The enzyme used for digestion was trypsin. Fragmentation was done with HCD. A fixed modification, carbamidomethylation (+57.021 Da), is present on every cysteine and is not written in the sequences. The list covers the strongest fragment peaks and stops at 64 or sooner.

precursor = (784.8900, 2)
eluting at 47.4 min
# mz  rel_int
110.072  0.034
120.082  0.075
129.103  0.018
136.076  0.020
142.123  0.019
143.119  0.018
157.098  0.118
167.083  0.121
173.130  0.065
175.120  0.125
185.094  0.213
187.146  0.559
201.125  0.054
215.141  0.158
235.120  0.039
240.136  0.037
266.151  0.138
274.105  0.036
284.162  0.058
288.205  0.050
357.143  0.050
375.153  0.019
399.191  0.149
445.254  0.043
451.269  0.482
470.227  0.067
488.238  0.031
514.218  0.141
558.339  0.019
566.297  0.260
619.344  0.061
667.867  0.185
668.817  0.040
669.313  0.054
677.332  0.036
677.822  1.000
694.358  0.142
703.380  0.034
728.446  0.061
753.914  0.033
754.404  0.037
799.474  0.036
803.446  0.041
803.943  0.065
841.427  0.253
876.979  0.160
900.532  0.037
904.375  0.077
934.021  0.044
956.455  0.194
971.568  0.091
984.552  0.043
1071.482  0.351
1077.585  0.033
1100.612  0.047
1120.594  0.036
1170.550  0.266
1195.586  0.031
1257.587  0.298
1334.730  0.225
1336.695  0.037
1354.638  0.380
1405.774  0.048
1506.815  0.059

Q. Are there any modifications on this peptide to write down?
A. Yes. To report: deamidation on N10.

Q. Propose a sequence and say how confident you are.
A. TIPSVDDFQN(+0.98)YLR [near certain]

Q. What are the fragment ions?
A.
m/z 120.082: Imm-F
m/z 136.076: Imm-Y
m/z 157.098: internal PS-CO
m/z 167.083: internal PS-H2O
m/z 175.120: y1
m/z 185.094: internal PS
m/z 187.146: a2
m/z 215.141: b2
m/z 266.151: internal PSV-H2O
m/z 284.162: internal PSV
m/z 288.205: y2
m/z 399.191: internal PSVD
m/z 451.269: y3
m/z 514.218: internal PSVDD
m/z 566.297: y4
m/z 668.817: y11-H2O^2
m/z 669.313: y11-NH3^2
m/z 677.332: y5-NH3
m/z 677.822: y11^2
m/z 694.358: y5
m/z 841.427: y6
m/z 956.455: y7
m/z 1071.482: y8
m/z 1170.550: y9
m/z 1257.587: y10
m/z 1354.638: y11

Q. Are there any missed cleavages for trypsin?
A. Count: 0.

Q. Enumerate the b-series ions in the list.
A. b2.

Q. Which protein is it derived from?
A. Ras and Rab interactor 2 (RIN2, Q8WYP3), residues 780 to 792.

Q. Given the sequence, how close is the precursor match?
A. Calculated m/z: 784.8832; error: +8.7 ppm.